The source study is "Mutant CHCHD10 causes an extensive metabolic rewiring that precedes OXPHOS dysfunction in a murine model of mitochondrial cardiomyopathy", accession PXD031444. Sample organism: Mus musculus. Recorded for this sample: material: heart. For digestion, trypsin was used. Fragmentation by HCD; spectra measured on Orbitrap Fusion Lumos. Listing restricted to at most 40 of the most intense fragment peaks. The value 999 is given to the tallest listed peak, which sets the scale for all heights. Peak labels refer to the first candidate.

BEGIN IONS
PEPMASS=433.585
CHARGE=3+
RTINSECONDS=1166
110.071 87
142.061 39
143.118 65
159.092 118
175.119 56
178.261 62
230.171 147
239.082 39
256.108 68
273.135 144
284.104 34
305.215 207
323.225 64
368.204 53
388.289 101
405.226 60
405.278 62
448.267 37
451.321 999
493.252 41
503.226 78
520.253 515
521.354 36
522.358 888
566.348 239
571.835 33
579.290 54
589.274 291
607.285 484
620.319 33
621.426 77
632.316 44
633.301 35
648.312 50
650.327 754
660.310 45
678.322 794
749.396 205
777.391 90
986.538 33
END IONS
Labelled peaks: 451.321 y1+ +K[+304.2071] | 522.358 y2+ +A | 621.426 y3+ +V | 405.226 b3+ +RTF | 520.253 b4+ +D | 607.285 b5+ +S | 678.322 b6+ +A | 777.391 b7+ +V | 503.226 b4-NH3+ | 589.274 b5-H2O+ | 660.310 b6-H2O+ | 579.290 a5+ | 650.327 a6+ | 749.396 a7+ | 305.215 intact tag
Top hit: RTFDSAVAK[+304.2071]
Probability: 99%
Next best: none close
Molecular formula: C51[13C]7H96N14[15N]2O17; Monoisotopic mass: 1297.7315 Da; Intensity explained: 76%; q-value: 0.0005